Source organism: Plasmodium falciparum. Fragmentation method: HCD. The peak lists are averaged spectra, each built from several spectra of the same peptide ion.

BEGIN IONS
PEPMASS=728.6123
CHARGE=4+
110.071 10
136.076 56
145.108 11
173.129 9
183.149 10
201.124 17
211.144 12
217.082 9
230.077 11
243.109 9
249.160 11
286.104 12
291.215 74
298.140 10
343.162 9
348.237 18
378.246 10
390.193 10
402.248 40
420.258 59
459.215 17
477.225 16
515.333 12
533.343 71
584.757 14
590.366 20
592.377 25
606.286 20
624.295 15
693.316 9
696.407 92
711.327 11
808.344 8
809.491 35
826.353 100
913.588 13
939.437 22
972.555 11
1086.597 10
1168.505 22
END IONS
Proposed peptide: (+144.10)-NMSFSDINDLSESIQNYLYLEK(+144.10)
Confidence: 99%
Next best: nothing close
Elemental formula: C123[13C]6H199N29[15N]2O43S | Intensity explained: 83% | Bonds covered: 14 of 21
Fragment matches: 826.353 = b6; 696.407 = y4; 291.215 = y1; 533.343 = y3; 420.258 = y2; 136.076 = immonium Y; 402.248 = y2-18; 809.491 = y5; 1168.505 = b9; 939.437 = b7; 606.286 = b4-18; 201.124 = internal LS; 459.215 = b3-18; 477.225 = b3; 624.295 = b4; 515.333 = y3-18; 711.327 = b5; 145.108 = whole tag; 230.077 = internal ND; 972.555 = y6; 390.193 = b2; 1086.597 = y7; 173.129 = internal LS-28; 243.109 = internal QN; 217.082 = internal SE; 693.316 = b5-18; 343.162 = internal DIN; 808.344 = b6-18